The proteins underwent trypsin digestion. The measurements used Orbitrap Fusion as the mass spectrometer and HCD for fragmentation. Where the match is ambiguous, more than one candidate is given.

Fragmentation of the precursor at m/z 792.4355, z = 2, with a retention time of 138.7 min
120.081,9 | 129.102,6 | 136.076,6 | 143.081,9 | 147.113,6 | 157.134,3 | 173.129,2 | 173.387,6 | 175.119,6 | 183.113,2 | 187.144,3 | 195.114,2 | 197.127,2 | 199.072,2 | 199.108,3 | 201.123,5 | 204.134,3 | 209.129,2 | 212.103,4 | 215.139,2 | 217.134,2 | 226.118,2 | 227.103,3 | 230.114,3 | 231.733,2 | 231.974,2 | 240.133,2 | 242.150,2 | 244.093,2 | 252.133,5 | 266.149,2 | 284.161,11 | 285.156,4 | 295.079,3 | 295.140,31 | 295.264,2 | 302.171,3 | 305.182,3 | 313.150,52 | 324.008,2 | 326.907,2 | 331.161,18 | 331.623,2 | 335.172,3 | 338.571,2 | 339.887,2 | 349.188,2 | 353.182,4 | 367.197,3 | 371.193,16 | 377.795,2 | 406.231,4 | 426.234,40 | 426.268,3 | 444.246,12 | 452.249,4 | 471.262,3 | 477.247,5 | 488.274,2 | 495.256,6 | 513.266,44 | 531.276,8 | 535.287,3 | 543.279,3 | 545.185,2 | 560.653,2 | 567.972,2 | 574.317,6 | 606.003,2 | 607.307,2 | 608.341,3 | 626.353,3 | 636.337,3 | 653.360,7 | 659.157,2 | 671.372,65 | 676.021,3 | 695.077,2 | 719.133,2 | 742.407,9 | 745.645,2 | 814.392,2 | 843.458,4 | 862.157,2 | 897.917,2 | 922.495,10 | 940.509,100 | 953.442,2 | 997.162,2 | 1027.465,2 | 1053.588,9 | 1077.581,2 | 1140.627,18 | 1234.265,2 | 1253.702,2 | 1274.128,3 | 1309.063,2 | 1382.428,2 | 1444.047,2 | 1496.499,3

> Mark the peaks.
{"y1": 147.113, "y3": 305.182, "y4": 406.231, "y6": 574.317, "y7": 671.372, "y8": 742.407, "y9": 843.458, "y10": 940.509, "y11": 1053.588, "y12": 1140.627, "y13": 1253.702, "b1": 143.081, "b2": 230.114, "b3": 331.161, "b4": 444.246, "b5": 531.276, "y1-H2O": 129.102, "y7-H2O": 653.360, "y10-H2O": 922.495, "b2-H2O": 212.103, "b3-H2O": 313.150, "b4-H2O": 426.234, "b5-H2O": 513.266, "b6-H2O": 626.353, "int(IS-CO)": 173.129, "int(IS-H2O)": 183.113, "int(TI-CO)": 187.144, "int(PP)": 195.114, "int(TI-H2O)": 197.127, "int(PT)": 199.108, "int(IS)": 201.123, "int(TI)": 215.139, "int(APP)": 266.149, "int(STI-H2O)": 284.161, "int(STI)": 302.171, "int(PTAP)": 367.197, "int(PTAPPA)": 535.287}

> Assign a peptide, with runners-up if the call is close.
(+43.01)-VSTISLPTAPPATGTK
Match confidence: 90%
Alternative assignments: none

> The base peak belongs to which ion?
You are looking at y10 at m/z 940.509, which corresponds to the last 10 residues (PTAPPATGTK), charge 1+.

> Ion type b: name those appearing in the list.
b1, b2, b3, b4 and b5.

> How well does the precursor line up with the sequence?
The expected m/z is 792.4356, making the error -0.1 ppm.

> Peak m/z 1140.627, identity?
mz=1140.627; ion=y12; description=the last 12 residues (SLPTAPPATGTK), charge 1+